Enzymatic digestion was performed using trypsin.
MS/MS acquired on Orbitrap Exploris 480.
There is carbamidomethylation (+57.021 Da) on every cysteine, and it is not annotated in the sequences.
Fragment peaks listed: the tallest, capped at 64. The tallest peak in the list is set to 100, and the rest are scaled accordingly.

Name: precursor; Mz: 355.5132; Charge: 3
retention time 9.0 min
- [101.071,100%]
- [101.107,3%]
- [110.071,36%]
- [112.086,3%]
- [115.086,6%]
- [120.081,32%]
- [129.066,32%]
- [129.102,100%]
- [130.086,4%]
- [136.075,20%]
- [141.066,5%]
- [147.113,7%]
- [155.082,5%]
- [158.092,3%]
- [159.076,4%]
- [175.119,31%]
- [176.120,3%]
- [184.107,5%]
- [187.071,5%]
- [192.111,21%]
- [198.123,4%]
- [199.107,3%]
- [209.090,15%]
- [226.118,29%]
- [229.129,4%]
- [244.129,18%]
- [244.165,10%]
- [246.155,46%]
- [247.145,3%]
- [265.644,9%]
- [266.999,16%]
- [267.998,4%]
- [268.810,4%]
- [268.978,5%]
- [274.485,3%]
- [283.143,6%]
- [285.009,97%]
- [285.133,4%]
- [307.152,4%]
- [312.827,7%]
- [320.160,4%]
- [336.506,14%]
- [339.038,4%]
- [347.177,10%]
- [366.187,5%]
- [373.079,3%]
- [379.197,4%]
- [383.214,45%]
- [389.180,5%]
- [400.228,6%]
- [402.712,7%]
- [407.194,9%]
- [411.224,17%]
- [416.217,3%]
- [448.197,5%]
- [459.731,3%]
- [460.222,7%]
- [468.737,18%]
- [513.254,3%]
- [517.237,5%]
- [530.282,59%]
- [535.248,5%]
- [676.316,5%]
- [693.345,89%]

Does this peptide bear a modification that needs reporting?
No, nothing to report.

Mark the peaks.
175.119 = y1 +R; 246.155 = y2 +A; 383.214 = y3 +H; 192.111 = y3^2; 530.282 = y4 +F; 265.644 = y4^2; 693.345 = y5 +Y; 347.177 = y5^2; 411.224 = y6^2 +K; 274.485 = y6^3; 468.737 = y7^2 +D; 312.827 = y7^3; 336.506 = y8^3 +A; 129.066 = b2 +GA; 535.248 = b5 +DKY; 158.092 = y1-NH3; 229.129 = y2-NH3; 366.187 = y3-NH3; 513.254 = y4-NH3; 676.316 = y5-NH3; 402.712 = y6-NH3^2; 459.731 = y7-H2O^2; 460.222 = y7-NH3^2; 517.237 = b5-H2O; 101.071 = a2; 159.076 = int AD-CO; 187.071 = int AD; 244.129 = int DK; 285.133 = int FH; 407.194 = int DKY; 448.197 = int YFH; 101.107 = immonium K; 110.071 = immonium H; 112.086 = immonium R-NH3; 120.081 = immonium F; 136.075 = immonium Y; 176.120 = y1+i

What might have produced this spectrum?
GADKYFHAR
Probability correct: 0.99